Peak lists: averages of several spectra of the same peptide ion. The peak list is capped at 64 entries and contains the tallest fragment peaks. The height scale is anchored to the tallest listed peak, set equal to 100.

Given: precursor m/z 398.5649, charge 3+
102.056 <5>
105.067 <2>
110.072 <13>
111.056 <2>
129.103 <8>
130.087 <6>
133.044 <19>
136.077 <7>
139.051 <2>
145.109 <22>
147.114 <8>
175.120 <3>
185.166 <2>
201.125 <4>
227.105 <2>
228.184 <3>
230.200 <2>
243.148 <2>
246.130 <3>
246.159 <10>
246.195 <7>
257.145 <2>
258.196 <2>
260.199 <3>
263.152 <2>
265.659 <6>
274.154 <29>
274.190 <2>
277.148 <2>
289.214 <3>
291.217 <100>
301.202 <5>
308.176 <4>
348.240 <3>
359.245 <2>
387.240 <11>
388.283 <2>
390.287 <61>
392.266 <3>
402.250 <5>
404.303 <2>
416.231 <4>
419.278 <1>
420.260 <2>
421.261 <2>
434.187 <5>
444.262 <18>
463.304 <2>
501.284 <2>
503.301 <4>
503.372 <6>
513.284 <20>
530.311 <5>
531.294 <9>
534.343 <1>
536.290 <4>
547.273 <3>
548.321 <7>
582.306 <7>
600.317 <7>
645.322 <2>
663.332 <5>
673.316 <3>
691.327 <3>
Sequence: [iTRAQ4plex]-ELGSC[Carbamidomethyl]IVK[iTRAQ4plex] [secure]
Formula: C46[13C]6H92N12[15N]2O15S | Explained intensity: 65% | Order not shown by the fragments: none
Matched peaks: 102.056 -> imm E, 133.044 -> imm C(cam), 145.109 -> tag ion, 246.159 -> a1, 274.154 -> b1, 274.190 -> y1-NH3, 291.217 -> y1, 359.245 -> a2, 387.240 -> b2, 390.287 -> y2, 444.262 -> b3, 503.301 -> a4, 503.372 -> y3, 513.284 -> b4-H2O, 531.294 -> b4, 663.332 -> a5, 673.316 -> b5-H2O, 691.327 -> b5

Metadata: Sample source (organism): Plasmodium falciparum. Fragmentation used: HCD.